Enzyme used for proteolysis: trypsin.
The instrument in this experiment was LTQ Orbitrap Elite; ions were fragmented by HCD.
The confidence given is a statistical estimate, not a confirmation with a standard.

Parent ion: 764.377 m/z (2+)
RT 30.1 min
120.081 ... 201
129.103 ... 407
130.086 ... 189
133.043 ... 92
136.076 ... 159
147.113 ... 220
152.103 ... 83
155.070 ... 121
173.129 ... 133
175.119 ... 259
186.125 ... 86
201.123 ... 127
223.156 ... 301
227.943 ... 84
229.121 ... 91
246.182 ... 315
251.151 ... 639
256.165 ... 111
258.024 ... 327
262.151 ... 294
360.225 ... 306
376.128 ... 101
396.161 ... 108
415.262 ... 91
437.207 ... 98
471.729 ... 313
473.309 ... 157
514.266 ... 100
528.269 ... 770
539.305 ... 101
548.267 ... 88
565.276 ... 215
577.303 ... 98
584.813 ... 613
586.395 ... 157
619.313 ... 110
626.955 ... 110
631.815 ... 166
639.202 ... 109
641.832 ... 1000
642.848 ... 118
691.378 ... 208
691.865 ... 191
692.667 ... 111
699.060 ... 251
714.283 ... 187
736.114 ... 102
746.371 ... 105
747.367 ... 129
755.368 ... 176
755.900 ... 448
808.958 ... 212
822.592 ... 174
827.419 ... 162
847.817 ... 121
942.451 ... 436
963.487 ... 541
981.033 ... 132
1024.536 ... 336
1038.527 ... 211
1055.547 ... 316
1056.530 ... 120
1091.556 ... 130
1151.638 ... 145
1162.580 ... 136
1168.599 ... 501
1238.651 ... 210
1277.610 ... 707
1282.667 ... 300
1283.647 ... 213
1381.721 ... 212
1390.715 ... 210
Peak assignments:
1277.610	y11
251.151	b2
963.487	y8
223.156	a2
262.151	y2
175.119	y1
565.276	b5
1390.715	y12
120.081	Imm-F
755.368	precursor-H2O²⁺
1162.580	y10
1091.556	y9
747.367	y6-H2O
619.313	y5-H2O
437.207	b4
Top candidate: HLDAQPTQFLDSR
Estimated confidence: high, 99%
Alternatives: none close
PTMs: none
Chemical formula: C66H102N20O22
Calculated monoisotopic mass: 1526.7478 Da
Intensity explained: 25%
Bond coverage: 7 of 12
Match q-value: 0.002
Precursor neutral mass: 1526.739 Da
Order taken from the database: P6-D11